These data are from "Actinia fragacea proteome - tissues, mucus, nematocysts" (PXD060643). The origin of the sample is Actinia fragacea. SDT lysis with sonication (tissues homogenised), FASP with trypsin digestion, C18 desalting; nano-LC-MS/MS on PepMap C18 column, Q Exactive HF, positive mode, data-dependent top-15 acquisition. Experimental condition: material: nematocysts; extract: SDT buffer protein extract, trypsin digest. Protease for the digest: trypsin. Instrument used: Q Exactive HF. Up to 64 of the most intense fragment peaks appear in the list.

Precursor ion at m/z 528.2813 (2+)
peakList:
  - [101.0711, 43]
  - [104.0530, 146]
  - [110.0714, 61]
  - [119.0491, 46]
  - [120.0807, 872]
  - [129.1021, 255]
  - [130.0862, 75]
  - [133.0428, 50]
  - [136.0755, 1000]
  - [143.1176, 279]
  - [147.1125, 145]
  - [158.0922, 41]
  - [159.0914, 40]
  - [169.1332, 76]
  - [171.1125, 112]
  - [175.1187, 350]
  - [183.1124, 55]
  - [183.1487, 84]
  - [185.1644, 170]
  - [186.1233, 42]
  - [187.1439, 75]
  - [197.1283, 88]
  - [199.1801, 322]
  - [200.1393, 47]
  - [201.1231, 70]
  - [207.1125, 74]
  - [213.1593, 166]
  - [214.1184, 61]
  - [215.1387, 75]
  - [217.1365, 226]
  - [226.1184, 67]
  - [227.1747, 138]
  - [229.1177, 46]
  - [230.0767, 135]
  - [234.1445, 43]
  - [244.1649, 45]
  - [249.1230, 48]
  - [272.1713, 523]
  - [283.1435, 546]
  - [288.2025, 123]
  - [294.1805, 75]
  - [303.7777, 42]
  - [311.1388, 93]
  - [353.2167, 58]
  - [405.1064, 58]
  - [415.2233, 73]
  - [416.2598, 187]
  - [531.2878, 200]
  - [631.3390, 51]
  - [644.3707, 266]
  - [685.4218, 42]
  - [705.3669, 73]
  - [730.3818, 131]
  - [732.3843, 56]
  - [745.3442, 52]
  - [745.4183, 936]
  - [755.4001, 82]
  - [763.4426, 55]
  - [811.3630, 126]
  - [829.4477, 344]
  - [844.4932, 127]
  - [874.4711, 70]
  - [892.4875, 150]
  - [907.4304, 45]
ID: YFTIDQIR
Est. probability: 99%
Competing matches: nothing close
PTMs: none | Elemental formula: C49H74N12O14 | Calculated monoisotopic mass: 1054.5447 Da | Error: +3.1 ppm | Intensity explained: 52% | Bonds covered: 7 of 7 | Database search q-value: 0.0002 | Protein match: Sushi, von Willebrand factor type A, EGF and pentraxin domain-containing protein 1-like (LOC116287626, A0A6P8H3J4) | Location: 1613-1620 | Precursor neutral mass: 1054.548 Da | Order not fixed by the main ion series: none
Peak assignments: imm Q at 101.0711 | imm F at 120.0807 | imm Y at 136.0755 | y1-NH3 at 158.0922 | y1 at 175.1187 | int TI-CO at 187.1439 | int TI-H2O at 197.1283 | int ID-CO at 201.1231 | int TI at 215.1387 | int ID at 229.1177 | int FT at 249.1230 | a2 at 283.1435 | y2 at 288.2025 | b2 at 311.1388 | y3 at 416.2598 | y4 at 531.2878 | y5 at 644.3707 | y6 at 745.4183 | y7-H2O at 874.4711 | y7 at 892.4875